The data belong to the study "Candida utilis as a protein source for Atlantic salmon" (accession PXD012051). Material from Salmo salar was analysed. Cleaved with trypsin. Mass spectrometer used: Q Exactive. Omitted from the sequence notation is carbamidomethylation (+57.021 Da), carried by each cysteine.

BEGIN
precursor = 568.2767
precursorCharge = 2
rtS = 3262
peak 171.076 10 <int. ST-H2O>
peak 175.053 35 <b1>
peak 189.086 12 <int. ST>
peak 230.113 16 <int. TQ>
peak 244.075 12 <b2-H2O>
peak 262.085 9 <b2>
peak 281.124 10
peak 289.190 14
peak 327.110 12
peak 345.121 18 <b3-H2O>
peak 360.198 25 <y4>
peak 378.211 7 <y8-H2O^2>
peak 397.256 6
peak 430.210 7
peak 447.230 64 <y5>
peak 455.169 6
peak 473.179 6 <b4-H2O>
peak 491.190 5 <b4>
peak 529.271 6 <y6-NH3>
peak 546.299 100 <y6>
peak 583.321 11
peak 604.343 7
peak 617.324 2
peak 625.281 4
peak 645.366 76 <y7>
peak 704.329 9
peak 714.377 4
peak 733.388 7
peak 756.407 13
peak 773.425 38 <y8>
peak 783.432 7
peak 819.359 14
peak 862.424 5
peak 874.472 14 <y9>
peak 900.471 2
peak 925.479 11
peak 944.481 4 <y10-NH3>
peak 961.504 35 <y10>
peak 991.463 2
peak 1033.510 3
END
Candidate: [+43.0058]-MSTQVVSGGAR 0.90
Modifications: carbamylation on the N-terminus; Chemical formula: C44H78N16O17S; Precursor error: -5.6 ppm; Intensity explained: 76%; Backbone bonds with an ion: 7 of 10; Source protein: Alpha-2-HS-glycoprotein 2 (ahsg2, A0A1S3R078); Residues: 184-194; Residues whose order the peaks leave open: G8-R11